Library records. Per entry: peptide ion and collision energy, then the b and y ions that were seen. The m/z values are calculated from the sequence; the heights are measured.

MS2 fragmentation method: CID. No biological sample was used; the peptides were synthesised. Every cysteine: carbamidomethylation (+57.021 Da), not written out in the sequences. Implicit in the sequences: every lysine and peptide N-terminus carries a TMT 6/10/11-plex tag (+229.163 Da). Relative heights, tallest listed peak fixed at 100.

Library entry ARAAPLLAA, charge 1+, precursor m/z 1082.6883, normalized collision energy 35
[
mass:993.641, rel:100, assignment:b8
mass:922.604, rel:37, assignment:b7
mass:457.308, rel:30, assignment:b2
mass:599.383, rel:26, assignment:b4
mass:809.519, rel:21, assignment:b6
mass:782.488, rel:17, assignment:y8
mass:528.346, rel:11, assignment:b3
mass:484.313, rel:6, assignment:y5
mass:555.350, rel:4, assignment:y6
mass:696.435, rel:4, assignment:b5
mass:626.387, rel:1, assignment:y7
]

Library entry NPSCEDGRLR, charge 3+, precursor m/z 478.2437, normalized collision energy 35
[
mass:251.166, rel:100, assignment:y4^2+
mass:932.398, rel:30, assignment:b6
mass:308.680, rel:19, assignment:y5^2+
mass:344.213, rel:15, assignment:b1
mass:629.806, rel:12, assignment:b9^2+
mass:573.264, rel:11, assignment:b8^2+
mass:175.119, rel:10, assignment:y1
mass:528.298, rel:9, assignment:b3
mass:288.203, rel:8, assignment:y2
mass:545.259, rel:8, assignment:y9^2+
mass:441.266, rel:7, assignment:b2
mass:817.371, rel:7, assignment:b5
mass:616.353, rel:6, assignment:y5
mass:501.326, rel:5, assignment:y4
mass:444.304, rel:4, assignment:y3
mass:453.217, rel:4, assignment:y7^2+
mass:688.329, rel:4, assignment:b4
mass:373.201, rel:2, assignment:y6^2+
mass:496.733, rel:2, assignment:y8^2+
mass:745.395, rel:1, assignment:y6
]

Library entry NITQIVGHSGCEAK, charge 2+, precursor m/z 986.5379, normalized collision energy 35
[
mass:799.488, rel:100, assignment:b5
mass:1074.520, rel:97, assignment:y8
mass:898.556, rel:79, assignment:b6
mass:880.440, rel:77, assignment:y6
mass:686.403, rel:69, assignment:b4
mass:1173.588, rel:59, assignment:y9
mass:955.577, rel:58, assignment:b7
mass:1017.498, rel:34, assignment:y7
mass:793.408, rel:33, assignment:y5
mass:1092.636, rel:28, assignment:b8
mass:447.313, rel:27, assignment:y2
mass:344.213, rel:25, assignment:b1
mass:558.345, rel:21, assignment:b3
mass:1286.672, rel:21, assignment:y10
mass:1515.779, rel:21, assignment:y12
mass:457.297, rel:17, assignment:b2
mass:376.276, rel:15, assignment:y1
mass:1179.668, rel:15, assignment:b9
mass:1414.731, rel:12, assignment:y11
mass:1525.763, rel:10, assignment:b12
mass:576.355, rel:9, assignment:y3
mass:736.386, rel:8, assignment:y4
mass:814.935, rel:8, assignment:y13^2+
mass:758.393, rel:7, assignment:y12^2+
mass:798.904, rel:7, assignment:b13^2+
mass:1596.800, rel:7, assignment:b13
mass:1396.720, rel:5, assignment:b11
mass:1628.863, rel:5, assignment:y13
mass:1236.690, rel:3, assignment:b10
mass:698.864, rel:2, assignment:b11^2+
mass:643.840, rel:1, assignment:y10^2+
]

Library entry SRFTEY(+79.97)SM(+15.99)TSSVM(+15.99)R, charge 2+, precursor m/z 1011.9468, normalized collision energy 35
[
mass:850.462, rel:100, assignment:b5
mass:930.402, rel:82, assignment:y8
mass:1173.432, rel:51, assignment:y9
mass:924.891, rel:49, assignment:b13^2+
mass:851.373, rel:35, assignment:b12^2+
mass:473.303, rel:26, assignment:b2
mass:595.287, rel:26, assignment:y5
mass:620.372, rel:21, assignment:b3
mass:1093.492, rel:20, assignment:b6
mass:696.334, rel:17, assignment:y6
mass:843.370, rel:17, assignment:y7
mass:853.849, rel:17, assignment:y13^2+
mass:1848.775, rel:14, assignment:b13
mass:721.419, rel:13, assignment:b4
mass:1403.522, rel:13, assignment:y11
mass:1327.559, rel:12, assignment:b8
mass:1180.524, rel:10, assignment:b7
mass:508.255, rel:8, assignment:y4
mass:1550.590, rel:8, assignment:y12
mass:758.323, rel:7, assignment:b10^2+
mass:775.799, rel:7, assignment:y12^2+
mass:421.223, rel:6, assignment:y3
mass:1428.607, rel:6, assignment:b9
mass:1515.639, rel:6, assignment:b10
mass:587.219, rel:5, assignment:y9^2+
mass:801.839, rel:5, assignment:b11^2+
mass:422.189, rel:4, assignment:y7^2+
mass:1302.474, rel:4, assignment:y10
mass:1602.671, rel:4, assignment:b11
mass:322.154, rel:3, assignment:y2
mass:590.766, rel:3, assignment:b7^2+
mass:664.283, rel:3, assignment:b8^2+
mass:465.705, rel:2, assignment:y8^2+
mass:714.807, rel:2, assignment:b9^2+
mass:1701.739, rel:2, assignment:b12
]

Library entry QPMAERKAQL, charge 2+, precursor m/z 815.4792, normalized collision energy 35
[
mass:1272.730, rel:100, assignment:y9
mass:749.932, rel:82, assignment:b9^2+
mass:636.868, rel:43, assignment:y9^2+
mass:358.229, rel:40, assignment:b1
mass:685.903, rel:29, assignment:b8^2+
mass:786.402, rel:25, assignment:b5
mass:844.557, rel:25, assignment:y5
mass:688.456, rel:12, assignment:y4
mass:650.384, rel:10, assignment:b7^2+
mass:586.322, rel:7, assignment:b3
mass:422.782, rel:6, assignment:y5^2+
mass:657.359, rel:6, assignment:b4
mass:942.503, rel:6, assignment:b6
mass:1044.636, rel:5, assignment:y7
mass:973.599, rel:4, assignment:y6
mass:1175.677, rel:4, assignment:y8
mass:331.198, rel:2, assignment:y3
mass:455.282, rel:2, assignment:b2
mass:1370.798, rel:1, assignment:b8
]